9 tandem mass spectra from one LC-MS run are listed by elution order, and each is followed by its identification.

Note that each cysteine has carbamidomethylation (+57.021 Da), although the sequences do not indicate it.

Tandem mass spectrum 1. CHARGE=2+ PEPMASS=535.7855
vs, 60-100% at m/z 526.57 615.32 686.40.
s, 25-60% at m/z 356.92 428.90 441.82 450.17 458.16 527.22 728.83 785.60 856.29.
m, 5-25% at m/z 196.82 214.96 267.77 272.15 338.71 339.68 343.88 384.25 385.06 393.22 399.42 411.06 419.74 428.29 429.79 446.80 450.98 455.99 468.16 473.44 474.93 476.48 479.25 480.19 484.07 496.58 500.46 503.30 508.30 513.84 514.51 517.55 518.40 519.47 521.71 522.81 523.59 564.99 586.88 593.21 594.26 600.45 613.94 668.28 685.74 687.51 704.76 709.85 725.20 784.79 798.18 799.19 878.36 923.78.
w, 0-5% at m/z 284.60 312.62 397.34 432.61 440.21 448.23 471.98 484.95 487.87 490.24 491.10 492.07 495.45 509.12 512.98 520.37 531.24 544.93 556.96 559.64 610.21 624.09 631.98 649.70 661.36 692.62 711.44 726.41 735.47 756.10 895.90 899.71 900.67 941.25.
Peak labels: 399.42 [y3 +SHR], 615.32 [y5 +TD], 686.40 [y6 +A], 785.60 [y7 +V], 856.29 [y8 +A], 428.90 [y8 2+], 479.25 [y9 2+ +T], 526.57 [p-H2O 2+], 687.51 [y6 isotope]
Possible peptides:
1. LTAVATDSHR (prob. 99%)
Error: +4.5 ppm
Cleavages seen: 6 of 9

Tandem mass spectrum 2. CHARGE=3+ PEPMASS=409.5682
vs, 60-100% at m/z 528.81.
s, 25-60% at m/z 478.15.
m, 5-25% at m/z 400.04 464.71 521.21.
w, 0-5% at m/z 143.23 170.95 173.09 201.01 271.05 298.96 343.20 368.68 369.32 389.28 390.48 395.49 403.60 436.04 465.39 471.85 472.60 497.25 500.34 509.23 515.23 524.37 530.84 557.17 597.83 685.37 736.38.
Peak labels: 685.37 [y6], 436.04 [y8 2+ +SV], 464.71 [y9 2+ +G], 500.34 [y10 2+ +A], 528.81 [y11 2+ +G], 170.95 [b2 +GL]
Possible peptides:
1. GLGAGSVPEVGRK (prob. 90%)
Error: +4.0 ppm
Cleavages seen: 5 of 12

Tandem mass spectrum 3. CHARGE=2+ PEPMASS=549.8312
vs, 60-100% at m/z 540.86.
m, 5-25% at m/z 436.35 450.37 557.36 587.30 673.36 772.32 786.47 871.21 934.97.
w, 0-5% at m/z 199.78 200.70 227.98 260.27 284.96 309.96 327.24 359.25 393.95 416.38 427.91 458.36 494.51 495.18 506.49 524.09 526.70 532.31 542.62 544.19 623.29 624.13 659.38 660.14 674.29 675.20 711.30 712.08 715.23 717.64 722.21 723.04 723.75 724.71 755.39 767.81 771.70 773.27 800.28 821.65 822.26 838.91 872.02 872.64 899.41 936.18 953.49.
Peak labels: 458.36 [y4], 587.30 [y5 +E], 715.23 [y6 +Q], 772.32 [y7 +G], 871.21 [y8 +V], 436.35 [y8 2+], 227.98 [b2 +QV], 624.13 [b6-NH3], 822.26 [b8-NH3], 540.86 [p-H2O 2+], 773.27 [y7 isotope], 872.02 [y8 isotope]
Possible peptides:
1. QVVGQEVVIK (prob. 99%)
Error: +3.1 ppm
Cleavages seen: 5 of 9

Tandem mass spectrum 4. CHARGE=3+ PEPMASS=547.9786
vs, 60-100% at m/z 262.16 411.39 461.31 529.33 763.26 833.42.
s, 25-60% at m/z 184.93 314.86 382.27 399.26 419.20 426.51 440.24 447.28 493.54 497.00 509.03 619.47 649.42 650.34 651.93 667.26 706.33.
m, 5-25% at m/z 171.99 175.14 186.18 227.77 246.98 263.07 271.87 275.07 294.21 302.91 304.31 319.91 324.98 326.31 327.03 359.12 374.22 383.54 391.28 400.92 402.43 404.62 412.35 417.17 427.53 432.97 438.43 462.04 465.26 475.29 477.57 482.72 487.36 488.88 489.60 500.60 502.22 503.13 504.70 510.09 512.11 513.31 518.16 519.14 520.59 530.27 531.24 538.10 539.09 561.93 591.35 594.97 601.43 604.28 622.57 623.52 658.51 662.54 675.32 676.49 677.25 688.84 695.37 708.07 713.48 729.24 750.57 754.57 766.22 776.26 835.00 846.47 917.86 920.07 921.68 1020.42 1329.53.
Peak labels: 175.14 [y1 +R], 649.42 [y5], 763.26 [y6 +N], 1329.53 [y11], 729.24 [y12 2+ +K], 184.93 [b2 +IA], 539.09 [b5 +KPE], 667.26 [b6 +Q], 766.22 [b7 +V], 383.54 [b7 2+], 440.24 [b8 2+ +I], 497.00 [b9 2+ +N], 382.27 [y6 2+ or a4]
Possible peptides:
1. IAKPEQVINPVFMR (prob. 99%)
Error: +4.1 ppm
Cleavages seen: 8 of 13

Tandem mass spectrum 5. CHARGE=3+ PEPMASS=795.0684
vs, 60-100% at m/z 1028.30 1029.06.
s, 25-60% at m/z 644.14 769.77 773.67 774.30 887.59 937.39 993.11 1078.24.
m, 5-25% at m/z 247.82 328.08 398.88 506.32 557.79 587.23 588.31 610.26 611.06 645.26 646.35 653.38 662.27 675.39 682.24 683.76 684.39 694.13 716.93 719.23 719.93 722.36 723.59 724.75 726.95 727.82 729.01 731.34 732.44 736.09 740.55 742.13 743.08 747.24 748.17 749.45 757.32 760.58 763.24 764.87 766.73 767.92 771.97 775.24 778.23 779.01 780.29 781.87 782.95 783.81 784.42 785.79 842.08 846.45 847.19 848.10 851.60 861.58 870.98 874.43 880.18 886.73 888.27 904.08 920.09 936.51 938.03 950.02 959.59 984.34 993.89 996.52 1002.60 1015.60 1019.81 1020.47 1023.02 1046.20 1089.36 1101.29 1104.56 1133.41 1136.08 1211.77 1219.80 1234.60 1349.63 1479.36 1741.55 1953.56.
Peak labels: 587.23 [y5], 644.14 [y6 +G], 904.08 [y8 +LF], 1104.56 [y10 +SL], 610.26 [y11 2+ +D], 782.95 [y14 2+ +TED], 851.60 [y15 2+ +H], 886.73 [y16 2+ +A], 936.51 [y17 2+ +V], 993.11 [y18 2+ +L], 662.27 [y18 3+], 1028.30 [y19 2+ +A], 1078.24 [y20 2+ +V], 328.08 [b3 +NNV], 398.88 [b4 +A], 611.06 [b6 +LV], 682.24 [b7 +A], 920.09 [b9 +HT], 683.76 [b13 2+], 1479.36 [b14 +L], 773.67 [y14-H2O 2+], 731.34 [b14-H2O 2+], 645.26 [y6 isotope]
Possible peptides:
1. NNVALVAHTEDDSLLFGGVM[Oxidation]HK (prob. 99%)
Error: +8.2 ppm
Cleavages seen: 14 of 21

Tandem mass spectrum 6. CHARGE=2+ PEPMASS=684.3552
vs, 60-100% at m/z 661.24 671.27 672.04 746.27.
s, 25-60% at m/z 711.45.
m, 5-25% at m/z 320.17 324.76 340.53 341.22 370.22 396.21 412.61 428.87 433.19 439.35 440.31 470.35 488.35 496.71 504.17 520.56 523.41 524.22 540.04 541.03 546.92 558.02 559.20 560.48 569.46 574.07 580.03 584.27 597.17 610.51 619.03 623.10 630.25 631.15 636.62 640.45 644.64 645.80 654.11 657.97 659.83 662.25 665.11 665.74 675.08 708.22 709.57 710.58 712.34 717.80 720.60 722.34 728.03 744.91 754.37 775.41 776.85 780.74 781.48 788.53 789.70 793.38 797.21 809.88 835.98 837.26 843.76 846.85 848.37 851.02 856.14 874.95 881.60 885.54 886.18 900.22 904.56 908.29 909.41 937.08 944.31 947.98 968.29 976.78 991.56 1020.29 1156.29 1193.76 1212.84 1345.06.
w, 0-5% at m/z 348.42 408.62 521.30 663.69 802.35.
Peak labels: 623.10 [y5], 722.34 [y6 +V], 793.38 [y7 +A], 991.56 [b9], 1193.76 [b11 +DS], 775.41 [y7-H2O], 320.17 [a3], 433.19 [a4]
Possible peptides:
1. FAEINAVVFDSR (prob. 90%)
Error: +5.6 ppm
Cleavages seen: 5 of 11

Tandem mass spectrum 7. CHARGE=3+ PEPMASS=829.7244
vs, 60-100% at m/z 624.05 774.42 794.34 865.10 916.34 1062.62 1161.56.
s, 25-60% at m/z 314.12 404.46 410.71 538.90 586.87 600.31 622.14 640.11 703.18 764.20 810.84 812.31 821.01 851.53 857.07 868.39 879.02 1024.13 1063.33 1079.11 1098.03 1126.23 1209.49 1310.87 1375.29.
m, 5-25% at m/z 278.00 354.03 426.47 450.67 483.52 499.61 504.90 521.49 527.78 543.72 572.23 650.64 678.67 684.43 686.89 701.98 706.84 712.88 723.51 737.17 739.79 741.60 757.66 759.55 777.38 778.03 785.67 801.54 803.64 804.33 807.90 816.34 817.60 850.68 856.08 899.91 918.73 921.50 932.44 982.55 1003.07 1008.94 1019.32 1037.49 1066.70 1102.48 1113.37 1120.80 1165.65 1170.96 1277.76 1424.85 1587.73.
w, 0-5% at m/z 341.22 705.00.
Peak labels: 521.49 [y4], 794.34 [y7 +SGE], 851.53 [y8 +G], 426.47 [y8 2+], 1113.37 [y10 +DF], 712.88 [y13 2+ +PTI], 1587.73 [y14 +Y], 865.10 [y16 2+ +AA], 1008.94 [y19 2+ +MGV], 1063.33 [b11], 1170.96 [b23 2+], 777.38 [y7-NH3], 812.31 [b9-NH3]
Possible peptides:
1. ALGDNMGVAAYPTIDFGSGEVQM[Oxidation]K (prob. 90%)
Error: +2.3 ppm
Cleavages seen: 9 of 23

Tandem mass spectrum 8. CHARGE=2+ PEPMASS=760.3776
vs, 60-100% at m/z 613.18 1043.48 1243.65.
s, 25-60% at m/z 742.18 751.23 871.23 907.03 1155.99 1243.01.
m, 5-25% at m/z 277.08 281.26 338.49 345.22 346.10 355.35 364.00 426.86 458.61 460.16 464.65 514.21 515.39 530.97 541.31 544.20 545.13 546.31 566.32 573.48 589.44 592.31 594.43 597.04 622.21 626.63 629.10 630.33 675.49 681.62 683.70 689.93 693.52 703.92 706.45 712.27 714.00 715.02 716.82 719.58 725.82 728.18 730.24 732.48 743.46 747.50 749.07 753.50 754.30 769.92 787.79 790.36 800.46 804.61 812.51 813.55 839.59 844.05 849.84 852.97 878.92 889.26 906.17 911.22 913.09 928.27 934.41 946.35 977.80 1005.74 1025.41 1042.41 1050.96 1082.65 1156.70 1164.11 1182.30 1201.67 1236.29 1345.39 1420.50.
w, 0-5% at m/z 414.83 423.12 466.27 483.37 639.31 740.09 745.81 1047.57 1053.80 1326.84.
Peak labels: 466.27 [y3 +QYR], 613.18 [y4 +F], 712.27 [y5 +V], 928.27 [y7 +DT], 464.65 [y7 2+], 1043.48 [y8 +D], 1243.65 [y10 +SL], 622.21 [y10 2+], 277.08 [b2 +YL], 364.00 [b3 +S], 592.31 [b5 +LD], 1182.30 [b10], 1345.39 [b11 +Y], 1025.41 [y8-H2O], 346.10 [b3-H2O], 790.36 [b7-H2O], 889.26 [b8-H2O], 751.23 [p-H2O 2+]
Possible peptides:
1. YLSLDDTVFQYR (prob. 99%)
Error: +3.4 ppm
Cleavages seen: 9 of 11

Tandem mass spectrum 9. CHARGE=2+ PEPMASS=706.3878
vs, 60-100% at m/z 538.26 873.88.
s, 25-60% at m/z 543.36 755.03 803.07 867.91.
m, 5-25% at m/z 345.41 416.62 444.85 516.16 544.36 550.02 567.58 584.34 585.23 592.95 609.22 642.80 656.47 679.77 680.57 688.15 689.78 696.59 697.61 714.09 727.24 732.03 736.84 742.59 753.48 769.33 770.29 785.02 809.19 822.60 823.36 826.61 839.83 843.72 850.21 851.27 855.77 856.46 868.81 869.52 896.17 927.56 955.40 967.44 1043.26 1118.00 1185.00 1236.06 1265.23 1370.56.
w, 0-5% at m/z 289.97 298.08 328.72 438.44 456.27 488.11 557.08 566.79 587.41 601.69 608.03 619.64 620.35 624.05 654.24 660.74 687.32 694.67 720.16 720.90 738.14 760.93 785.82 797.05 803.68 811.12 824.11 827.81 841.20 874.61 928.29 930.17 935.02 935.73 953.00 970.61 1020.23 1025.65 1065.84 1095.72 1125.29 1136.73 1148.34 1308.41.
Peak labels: 538.26 [y4], 609.22 [y5 +A], 809.19 [y7 +EA], 896.17 [y8 +S], 967.44 [y9 +A], 444.85 [b4], 516.16 [b5 +A], 732.03 [b7 +SE], 803.07 [b8 +A], 1265.23 [b12], 584.34 [y11-H2O 2+], 585.23 [b6-H2O], 488.11 [a5]
Possible peptides:
1. ILFAASEAAPFFK (prob. 99%)
Error: +4.5 ppm
Cleavages seen: 7 of 12

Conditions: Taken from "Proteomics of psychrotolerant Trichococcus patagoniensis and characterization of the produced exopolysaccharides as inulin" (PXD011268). The sample was sourced from Trichococcus patagoniensis. Recorded for this sample: strain: DSM 18806T; material: cells; treatment: growth at 30 °C; extract: French press lysate, in-gel tryptic digest; fraction: gel slice b. The peptides result from digestion with trypsin. Note that the data were acquired on LTQ Orbitrap with CID fragmentation. Fragment masses are of low resolution, good to about 0.5 m/z.